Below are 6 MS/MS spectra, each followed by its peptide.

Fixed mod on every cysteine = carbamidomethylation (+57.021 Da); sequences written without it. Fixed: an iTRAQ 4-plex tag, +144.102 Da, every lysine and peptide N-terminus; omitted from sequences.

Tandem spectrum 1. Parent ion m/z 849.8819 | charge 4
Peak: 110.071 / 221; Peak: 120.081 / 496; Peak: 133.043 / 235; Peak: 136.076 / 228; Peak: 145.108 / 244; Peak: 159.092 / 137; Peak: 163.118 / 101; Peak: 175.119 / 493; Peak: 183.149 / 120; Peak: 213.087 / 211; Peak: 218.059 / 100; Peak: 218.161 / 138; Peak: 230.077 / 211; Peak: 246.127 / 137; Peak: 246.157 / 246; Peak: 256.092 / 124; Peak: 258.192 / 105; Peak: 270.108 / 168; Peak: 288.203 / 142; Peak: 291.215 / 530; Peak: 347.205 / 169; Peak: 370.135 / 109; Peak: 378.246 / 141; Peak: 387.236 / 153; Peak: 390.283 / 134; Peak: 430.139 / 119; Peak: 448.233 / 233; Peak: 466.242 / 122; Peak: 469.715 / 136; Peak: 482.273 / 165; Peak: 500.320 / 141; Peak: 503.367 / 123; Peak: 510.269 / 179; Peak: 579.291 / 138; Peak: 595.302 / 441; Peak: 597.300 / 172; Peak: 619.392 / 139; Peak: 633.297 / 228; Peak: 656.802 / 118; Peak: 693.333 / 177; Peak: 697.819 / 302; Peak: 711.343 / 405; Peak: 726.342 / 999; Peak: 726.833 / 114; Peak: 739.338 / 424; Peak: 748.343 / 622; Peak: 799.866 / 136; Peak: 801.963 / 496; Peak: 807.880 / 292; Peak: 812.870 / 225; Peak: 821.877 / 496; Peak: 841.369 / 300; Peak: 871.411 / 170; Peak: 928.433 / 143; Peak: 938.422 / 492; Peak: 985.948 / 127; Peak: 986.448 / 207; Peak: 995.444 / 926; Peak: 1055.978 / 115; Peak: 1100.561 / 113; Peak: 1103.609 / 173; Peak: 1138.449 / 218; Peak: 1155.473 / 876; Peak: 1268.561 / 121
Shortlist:
  TTYSNPADRDETFVNDGTICGPDMFCLR, probability 99%
Peak identities:
y1: 175.12
y2: 288.20
y3: 448.23
y4: 595.30
y5: 726.34
y6: 841.37
y7: 938.42
y7++: 469.72
y8: 995.44
y9: 1155.47
y10: 1268.56
b1: 246.16
b2: 347.21
b3: 510.27
b4: 597.30
b5: 711.34
b10++: 633.30
b11++: 697.82
b12++: 748.34
b13++: 821.88
b14++: 871.41
b15++: 928.43
b16++: 985.95
y9-NH3: 1138.45
b4-H2O: 579.29
b5-H2O: 693.33
b12-H2O++: 739.34
b13-H2O++: 812.87
b18-H2O++: 1055.98
a1: 218.16
a3: 482.27
internal-PD: 213.09
internal-CG: 218.06
internal-ND: 230.08
internal-GPD: 270.11
internal-CGPD: 430.14
immonium F: 120.08
immonium C(cam): 133.04
immonium Y: 136.08
intact tag: 145.11
b16++ 13C: 986.45

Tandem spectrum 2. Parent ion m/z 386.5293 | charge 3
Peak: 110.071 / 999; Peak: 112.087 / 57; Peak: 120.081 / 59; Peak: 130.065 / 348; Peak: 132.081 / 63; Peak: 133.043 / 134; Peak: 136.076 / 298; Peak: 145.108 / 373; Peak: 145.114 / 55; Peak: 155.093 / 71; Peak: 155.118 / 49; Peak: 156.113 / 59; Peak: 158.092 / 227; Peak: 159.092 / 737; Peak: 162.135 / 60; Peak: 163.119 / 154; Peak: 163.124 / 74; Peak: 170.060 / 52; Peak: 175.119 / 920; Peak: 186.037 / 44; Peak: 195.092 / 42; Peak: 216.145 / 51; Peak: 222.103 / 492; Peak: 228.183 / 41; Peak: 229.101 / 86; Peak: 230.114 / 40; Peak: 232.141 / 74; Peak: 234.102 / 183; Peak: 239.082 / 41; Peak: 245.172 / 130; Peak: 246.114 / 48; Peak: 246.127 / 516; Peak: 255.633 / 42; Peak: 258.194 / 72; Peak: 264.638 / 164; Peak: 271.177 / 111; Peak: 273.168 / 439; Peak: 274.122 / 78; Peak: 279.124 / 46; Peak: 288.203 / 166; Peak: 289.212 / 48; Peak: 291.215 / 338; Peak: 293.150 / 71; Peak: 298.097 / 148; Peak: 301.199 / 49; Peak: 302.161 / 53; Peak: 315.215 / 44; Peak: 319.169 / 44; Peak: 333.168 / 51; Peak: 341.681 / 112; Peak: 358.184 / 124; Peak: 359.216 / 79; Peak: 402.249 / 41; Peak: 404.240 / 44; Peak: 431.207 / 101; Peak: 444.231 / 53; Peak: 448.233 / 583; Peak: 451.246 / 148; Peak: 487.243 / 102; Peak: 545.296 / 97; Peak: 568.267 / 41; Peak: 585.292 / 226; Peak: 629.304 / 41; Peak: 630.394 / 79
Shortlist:
  QNWHCLR, probability 98%
Peak identities:
y1: 175.12
y2: 288.20
y3: 448.23
y4: 585.29
y4++: 293.15
b1: 273.17
y1-NH3: 158.09
y2-NH3: 271.18
y3-NH3: 431.21
y4-NH3: 568.27
a1: 245.17
a2: 359.22
a3: 545.30
internal-CL-CO: 246.13
internal-CL: 274.12
internal-HC: 298.10
immonium H: 110.07
immonium R-NH3: 112.09
immonium C(cam): 133.04
immonium W: 159.09
intact tag: 145.11

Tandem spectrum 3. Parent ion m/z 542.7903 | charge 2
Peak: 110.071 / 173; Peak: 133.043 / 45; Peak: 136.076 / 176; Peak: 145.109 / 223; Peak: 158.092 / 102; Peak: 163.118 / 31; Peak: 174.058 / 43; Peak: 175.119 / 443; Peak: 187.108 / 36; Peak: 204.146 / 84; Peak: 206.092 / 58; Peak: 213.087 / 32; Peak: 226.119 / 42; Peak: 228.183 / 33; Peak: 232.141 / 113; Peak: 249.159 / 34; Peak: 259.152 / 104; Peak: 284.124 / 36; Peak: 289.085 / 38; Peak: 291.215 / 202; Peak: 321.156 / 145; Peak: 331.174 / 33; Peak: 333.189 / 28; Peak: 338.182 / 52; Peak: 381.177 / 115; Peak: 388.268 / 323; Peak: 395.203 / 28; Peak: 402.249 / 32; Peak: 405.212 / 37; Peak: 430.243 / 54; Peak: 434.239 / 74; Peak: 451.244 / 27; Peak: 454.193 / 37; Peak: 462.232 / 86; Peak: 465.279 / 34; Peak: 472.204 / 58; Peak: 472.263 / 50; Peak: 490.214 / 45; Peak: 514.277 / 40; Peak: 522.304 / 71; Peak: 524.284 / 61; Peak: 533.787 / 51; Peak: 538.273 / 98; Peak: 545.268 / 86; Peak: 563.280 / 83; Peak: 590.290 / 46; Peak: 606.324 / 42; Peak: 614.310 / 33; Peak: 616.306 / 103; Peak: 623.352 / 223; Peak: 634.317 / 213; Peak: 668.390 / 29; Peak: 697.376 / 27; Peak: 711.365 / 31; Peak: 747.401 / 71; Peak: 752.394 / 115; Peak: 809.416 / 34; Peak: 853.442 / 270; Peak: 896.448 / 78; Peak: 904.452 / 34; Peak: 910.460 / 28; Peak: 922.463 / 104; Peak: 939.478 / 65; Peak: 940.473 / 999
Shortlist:
  STETALYR, probability 99%
Peak identities:
y1: 175.12
y2: 338.18
y4: 522.30
y5: 623.35
y6: 752.39
y7: 853.44
b1: 232.14
b2: 333.19
b3: 462.23
b4: 563.28
b5: 634.32
b6: 747.40
b7: 910.46
y1-NH3: 158.09
y2-NH3: 321.16
y5-NH3: 606.32
b4-H2O: 545.27
b5-H2O: 616.31
a1: 204.15
a3: 434.24
p-H2O++: 533.79
immonium Y: 136.08
intact tag: 145.11

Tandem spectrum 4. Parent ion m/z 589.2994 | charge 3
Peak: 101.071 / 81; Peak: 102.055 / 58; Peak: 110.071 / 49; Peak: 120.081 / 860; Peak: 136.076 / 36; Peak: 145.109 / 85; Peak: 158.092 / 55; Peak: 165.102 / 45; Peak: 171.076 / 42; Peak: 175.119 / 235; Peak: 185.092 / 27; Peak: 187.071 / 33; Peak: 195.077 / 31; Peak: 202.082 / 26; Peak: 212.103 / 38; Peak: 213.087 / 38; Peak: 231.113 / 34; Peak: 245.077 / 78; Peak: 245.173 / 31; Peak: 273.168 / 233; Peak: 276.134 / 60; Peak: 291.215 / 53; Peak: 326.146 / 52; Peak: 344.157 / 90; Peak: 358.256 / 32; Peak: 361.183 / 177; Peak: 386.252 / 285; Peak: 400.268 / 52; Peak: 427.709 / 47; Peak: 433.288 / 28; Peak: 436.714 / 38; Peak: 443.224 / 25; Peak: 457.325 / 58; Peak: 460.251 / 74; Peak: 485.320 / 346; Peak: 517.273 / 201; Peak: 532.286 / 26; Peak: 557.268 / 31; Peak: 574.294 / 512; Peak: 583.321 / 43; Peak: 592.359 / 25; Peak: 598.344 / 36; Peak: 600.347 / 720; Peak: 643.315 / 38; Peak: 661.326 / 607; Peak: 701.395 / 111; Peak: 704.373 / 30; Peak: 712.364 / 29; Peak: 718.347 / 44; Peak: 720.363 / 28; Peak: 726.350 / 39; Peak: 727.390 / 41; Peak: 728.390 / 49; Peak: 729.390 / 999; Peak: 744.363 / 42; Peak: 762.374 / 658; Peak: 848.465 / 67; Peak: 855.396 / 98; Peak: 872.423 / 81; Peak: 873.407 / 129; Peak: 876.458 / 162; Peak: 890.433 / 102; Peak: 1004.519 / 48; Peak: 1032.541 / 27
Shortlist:
  QLVDEFQTSGGVGER, probability 99%
Peak identities:
y1: 175.12
y3: 361.18
y4: 460.25
y5: 517.27
y6: 574.29
y7: 661.33
y8: 762.37
y9: 890.43
b1: 273.17
b2: 386.25
b3: 485.32
b4: 600.35
b5: 729.39
b6: 876.46
b7: 1004.52
y1-NH3: 158.09
y3-NH3: 344.16
y4-NH3: 443.22
y6-NH3: 557.27
y7-H2O: 643.32
y8-H2O: 744.36
y9-H2O: 872.42
y9-NH3: 873.41
y9-H2O++: 436.71
b4-NH3: 583.32
b5-NH3: 712.36
a1: 245.17
a2: 358.26
a3: 457.33
a5: 701.40
a6: 848.47
internal-GE: 187.07
internal-SGG: 202.08
internal-DE: 245.08
internal-FQ: 276.13
immonium Q: 101.07
immonium E: 102.06
immonium F: 120.08
intact tag: 145.11

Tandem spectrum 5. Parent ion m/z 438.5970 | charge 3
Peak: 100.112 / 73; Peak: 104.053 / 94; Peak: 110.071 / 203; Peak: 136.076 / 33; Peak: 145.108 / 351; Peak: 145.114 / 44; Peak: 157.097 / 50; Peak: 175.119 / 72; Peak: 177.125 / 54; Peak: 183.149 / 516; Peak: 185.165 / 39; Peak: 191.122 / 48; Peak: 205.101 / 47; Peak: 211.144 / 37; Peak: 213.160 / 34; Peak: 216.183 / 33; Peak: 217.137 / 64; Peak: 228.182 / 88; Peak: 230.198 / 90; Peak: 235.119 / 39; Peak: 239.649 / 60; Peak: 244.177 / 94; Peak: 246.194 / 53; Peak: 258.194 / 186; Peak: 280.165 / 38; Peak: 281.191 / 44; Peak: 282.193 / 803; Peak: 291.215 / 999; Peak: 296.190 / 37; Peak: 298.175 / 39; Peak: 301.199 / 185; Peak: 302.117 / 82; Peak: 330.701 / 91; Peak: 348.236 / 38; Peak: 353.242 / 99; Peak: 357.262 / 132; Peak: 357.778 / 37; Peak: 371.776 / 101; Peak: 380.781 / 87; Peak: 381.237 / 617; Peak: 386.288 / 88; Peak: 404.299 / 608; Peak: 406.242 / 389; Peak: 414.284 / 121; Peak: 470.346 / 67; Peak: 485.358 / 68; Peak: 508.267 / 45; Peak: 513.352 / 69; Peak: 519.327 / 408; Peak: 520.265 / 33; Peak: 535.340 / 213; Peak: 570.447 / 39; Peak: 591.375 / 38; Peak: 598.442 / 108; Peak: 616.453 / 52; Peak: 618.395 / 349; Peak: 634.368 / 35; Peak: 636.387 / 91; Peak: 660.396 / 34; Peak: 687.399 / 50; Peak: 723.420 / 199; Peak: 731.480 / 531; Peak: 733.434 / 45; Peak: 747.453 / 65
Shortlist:
  VHPISTMIK, probability 90%
Peak identities:
y1: 291.22
y2: 404.30
y3: 535.34
y4: 636.39
y5: 723.42
b1: 244.18
b2: 381.24
b2++: 191.12
b3++: 239.65
b4: 591.38
b4++: 296.19
y2-H2O: 386.29
b5-H2O: 660.40
b5-H2O++: 330.70
a1: 216.18
a2: 353.24
internal-PIS-H2O: 280.17
internal-PIS: 298.18
immonium M: 104.05
immonium H: 110.07
intact tag: 145.11

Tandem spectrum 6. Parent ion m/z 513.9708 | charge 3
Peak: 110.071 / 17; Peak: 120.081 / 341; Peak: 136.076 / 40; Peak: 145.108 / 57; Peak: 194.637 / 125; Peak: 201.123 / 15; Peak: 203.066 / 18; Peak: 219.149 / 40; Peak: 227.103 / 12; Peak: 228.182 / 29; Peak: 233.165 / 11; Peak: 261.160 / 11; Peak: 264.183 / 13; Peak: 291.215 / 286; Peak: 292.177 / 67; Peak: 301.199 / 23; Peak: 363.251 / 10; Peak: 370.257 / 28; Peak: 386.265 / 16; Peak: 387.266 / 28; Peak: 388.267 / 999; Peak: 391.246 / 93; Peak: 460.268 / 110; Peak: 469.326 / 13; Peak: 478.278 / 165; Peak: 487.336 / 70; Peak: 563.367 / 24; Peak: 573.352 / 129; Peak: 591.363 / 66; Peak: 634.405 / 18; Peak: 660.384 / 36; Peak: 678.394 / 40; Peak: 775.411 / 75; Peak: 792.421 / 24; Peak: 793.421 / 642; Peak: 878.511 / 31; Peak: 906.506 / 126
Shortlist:
  FVSISDLFVPK, probability 99%
Peak identities:
y1: 291.22
y2: 388.27
y2++: 194.64
y3: 487.34
y4: 634.41
b1: 292.18
b2: 391.25
b3: 478.28
b4: 591.36
b5: 678.39
b6: 793.42
b7: 906.51
y2-H2O: 370.26
y3-H2O: 469.33
b3-H2O: 460.27
b4-H2O: 573.35
b5-H2O: 660.38
b6-H2O: 775.41
a1: 264.18
a2: 363.25
a4: 563.37
a7: 878.51
internal-SI: 201.12
internal-SD: 203.07
internal-LF-CO: 233.17
internal-LF: 261.16
immonium F: 120.08
intact tag: 145.11

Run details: The sample was sourced from Mus musculus. Sample conditions: material: sperm; itraq mix: Cmtm4 knockout and wild type. Proteins were proteolysed with trypsin. MS/MS acquired on Q Exactive.